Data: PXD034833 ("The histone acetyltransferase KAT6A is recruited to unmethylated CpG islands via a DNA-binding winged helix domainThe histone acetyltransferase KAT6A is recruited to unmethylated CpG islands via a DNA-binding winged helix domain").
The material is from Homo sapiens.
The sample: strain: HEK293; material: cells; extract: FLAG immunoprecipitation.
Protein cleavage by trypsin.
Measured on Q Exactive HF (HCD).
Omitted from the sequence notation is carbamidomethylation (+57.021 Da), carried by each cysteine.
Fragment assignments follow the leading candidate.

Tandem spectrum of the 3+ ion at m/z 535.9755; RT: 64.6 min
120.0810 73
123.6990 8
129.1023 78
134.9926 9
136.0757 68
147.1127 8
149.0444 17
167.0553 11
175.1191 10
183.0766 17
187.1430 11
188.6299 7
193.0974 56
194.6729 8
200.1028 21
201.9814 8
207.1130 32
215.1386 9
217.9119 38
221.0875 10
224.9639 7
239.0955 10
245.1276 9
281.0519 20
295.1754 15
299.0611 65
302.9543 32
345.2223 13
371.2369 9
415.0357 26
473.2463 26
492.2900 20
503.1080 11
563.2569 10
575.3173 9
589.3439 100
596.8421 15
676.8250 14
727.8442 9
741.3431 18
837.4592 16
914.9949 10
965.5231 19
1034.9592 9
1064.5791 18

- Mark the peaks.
    175.1191 y1 +R
  345.2223 y3 +LG
  492.2900 y4 +F
  589.3439 y5 +P
  295.1754 y5(2+)
  837.4592 y7 +TF
  965.5231 y8 +Q
  1064.5791 y9 +V
  596.8421 y10(2+) +K
  200.1028 b2 +AQ
  183.0766 b2-17
  120.0810 immonium F

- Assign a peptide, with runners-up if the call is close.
  AQTLKVQTFPFLGR (0.99)

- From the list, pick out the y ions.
  y1, y3, y4, y5, y7, y8, y9 and y10.